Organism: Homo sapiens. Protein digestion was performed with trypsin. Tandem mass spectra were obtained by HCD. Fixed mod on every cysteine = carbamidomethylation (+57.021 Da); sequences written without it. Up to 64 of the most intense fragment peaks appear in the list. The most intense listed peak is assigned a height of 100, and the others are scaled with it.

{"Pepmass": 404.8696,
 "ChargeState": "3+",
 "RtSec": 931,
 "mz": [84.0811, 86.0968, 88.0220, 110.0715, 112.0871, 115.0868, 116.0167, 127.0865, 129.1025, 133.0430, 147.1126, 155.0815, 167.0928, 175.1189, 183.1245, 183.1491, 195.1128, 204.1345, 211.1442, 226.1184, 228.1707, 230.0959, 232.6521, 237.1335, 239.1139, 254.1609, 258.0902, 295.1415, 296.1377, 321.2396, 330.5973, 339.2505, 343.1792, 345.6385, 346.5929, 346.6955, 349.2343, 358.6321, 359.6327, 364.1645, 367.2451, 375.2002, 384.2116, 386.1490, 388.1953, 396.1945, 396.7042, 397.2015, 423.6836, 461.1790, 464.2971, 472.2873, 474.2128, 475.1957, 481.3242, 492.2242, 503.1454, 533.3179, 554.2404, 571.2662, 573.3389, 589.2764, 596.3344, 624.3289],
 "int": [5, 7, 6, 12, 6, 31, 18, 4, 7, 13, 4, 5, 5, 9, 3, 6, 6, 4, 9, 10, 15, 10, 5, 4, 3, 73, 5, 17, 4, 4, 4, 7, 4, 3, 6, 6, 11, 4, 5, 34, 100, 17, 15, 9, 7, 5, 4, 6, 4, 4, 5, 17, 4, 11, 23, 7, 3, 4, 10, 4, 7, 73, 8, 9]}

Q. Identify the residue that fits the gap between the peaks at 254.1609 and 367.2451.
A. Observed difference: 113.0842. Matching residue: leucine or isoleucine (L/I). Residue mass: 113.0841.

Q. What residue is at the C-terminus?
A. Lysine, written K.

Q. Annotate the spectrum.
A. {"imm K-17": 84.0811, "imm L/I": 86.0968, "imm R-17": 112.0871, "y1-18": 129.1025, "imm C(cam)": 133.0430, "y1": 147.1126, "b3-18^2": 175.1189, "internal-PL-28": 183.1491, "y2": 204.1345, "internal-PL": 211.1442, "internal-PQ": 226.1184, "internal-PC-28": 230.0959, "b4^2": 232.6521, "b2-17": 237.1335, "b2": 254.1609, "internal-PC": 258.0902, "y5^2": 295.1415, "a3": 339.2505, "b3-18": 349.2343, "y3": 364.1645, "b3": 367.2451, "internal-CPQ": 386.1490, "y7^2": 423.6836, "b4": 464.2971, "y4-18": 474.2128, "y4-17": 475.1957, "y4": 492.2242, "y5": 589.2764, "a5": 596.3344, "b5": 624.3289}

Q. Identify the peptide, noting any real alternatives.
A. RPLPCPQCGK
Match confidence: 99%
Could also be: none in contention